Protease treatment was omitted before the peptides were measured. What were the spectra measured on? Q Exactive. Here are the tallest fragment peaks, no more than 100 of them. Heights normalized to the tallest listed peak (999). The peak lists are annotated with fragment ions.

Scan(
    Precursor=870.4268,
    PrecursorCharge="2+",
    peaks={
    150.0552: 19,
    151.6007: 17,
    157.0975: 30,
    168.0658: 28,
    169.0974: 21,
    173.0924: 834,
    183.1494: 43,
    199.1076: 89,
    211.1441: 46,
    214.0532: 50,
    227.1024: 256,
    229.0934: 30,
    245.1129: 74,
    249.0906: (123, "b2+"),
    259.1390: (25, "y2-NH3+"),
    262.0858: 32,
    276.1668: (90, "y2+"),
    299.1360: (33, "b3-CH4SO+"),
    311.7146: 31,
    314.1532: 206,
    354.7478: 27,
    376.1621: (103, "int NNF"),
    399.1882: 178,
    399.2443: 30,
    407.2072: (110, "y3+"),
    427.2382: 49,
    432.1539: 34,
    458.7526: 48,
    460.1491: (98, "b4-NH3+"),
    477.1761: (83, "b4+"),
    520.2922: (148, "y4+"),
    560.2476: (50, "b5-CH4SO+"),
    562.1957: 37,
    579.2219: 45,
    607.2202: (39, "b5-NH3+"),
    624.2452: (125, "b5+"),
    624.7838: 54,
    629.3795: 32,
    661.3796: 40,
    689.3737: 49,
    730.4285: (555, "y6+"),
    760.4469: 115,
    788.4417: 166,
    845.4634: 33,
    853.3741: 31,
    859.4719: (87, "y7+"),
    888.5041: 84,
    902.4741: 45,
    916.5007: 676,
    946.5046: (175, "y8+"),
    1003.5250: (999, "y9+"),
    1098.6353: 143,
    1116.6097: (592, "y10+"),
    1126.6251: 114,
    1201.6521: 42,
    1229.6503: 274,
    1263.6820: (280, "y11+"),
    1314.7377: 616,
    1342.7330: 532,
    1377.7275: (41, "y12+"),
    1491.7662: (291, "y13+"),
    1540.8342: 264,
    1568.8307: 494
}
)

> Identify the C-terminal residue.
T = threonine.

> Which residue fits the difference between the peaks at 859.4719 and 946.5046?
Observed difference: 87.0327. Matching residue: serine (S). Residue mass: 87.0320.

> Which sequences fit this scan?
TM[Oxidation]NNFLGSEPILMRT (confident, 99%)

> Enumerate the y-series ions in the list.
y2, y3, y4, y6, y7, y8, y9, y10, y11, y12 and y13.

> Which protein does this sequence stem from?
Semaphorin-4A (Sema4a, Q62178, Mus musculus), residues 197 to 211.

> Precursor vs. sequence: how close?
Calculated m/z: 870.4264; error: +0.5 ppm.